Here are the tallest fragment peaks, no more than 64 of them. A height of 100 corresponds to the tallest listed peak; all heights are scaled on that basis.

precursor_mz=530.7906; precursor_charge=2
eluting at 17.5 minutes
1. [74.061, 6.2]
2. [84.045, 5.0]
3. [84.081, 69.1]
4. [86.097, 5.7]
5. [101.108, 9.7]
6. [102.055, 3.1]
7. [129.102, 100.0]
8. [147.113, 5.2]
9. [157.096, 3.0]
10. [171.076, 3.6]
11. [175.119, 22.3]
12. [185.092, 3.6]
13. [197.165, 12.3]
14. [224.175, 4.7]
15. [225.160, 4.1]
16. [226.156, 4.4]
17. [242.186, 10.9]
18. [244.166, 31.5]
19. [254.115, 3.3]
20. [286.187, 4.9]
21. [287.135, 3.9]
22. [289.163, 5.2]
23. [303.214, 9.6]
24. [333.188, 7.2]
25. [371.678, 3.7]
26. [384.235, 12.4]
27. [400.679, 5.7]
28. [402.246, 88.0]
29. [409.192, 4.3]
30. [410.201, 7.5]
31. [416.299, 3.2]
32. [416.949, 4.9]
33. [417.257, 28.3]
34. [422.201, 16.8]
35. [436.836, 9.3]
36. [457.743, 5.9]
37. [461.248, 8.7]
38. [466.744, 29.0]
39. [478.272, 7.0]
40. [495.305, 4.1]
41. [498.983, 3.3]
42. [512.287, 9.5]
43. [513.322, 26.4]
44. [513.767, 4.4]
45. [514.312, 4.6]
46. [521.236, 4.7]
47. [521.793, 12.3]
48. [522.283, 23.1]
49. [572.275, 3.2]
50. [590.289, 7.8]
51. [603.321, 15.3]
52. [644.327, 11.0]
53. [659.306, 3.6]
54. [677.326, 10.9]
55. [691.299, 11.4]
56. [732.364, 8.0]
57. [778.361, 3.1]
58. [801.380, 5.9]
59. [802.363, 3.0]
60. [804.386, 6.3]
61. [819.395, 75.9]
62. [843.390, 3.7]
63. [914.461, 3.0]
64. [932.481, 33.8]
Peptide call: KLSEADNRK - confident, 99%
Modified residues: none; Chemical formula: C43H77N15O16; Precursor mass error: -0.6 ppm; Intensity explained: 55%; Backbone bonds with an ion: 7 of 8; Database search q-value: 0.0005; Residues whose order the peaks leave open: A5-D6
Ions assigned: 84.045 imm(E-H2O); 84.081 imm(K-NH3); 86.097 imm(L/I); 101.108 a1; 102.055 imm(E); 129.102 y1-H2O; 147.113 y1; 224.175 b2-H2O; 225.160 b2-NH3; 242.186 b2; 286.187 y2-NH3; 303.214 y2; 410.201 y7^2; 417.257 y3; 457.743 b8^2; 466.744 y8^2; 522.283 prec-NH3^2; 603.321 y5; 644.327 b6; 732.364 y6; 801.380 y7-H2O; 802.363 y7-NH3; 819.395 y7; 914.461 b8; 932.481 y8

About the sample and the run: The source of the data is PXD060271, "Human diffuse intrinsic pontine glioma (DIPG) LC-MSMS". Species of origin: Homo sapiens. Proteins were subjected to digestion with trypsin. Instrument: Q Exactive HF; fragmentation: HCD.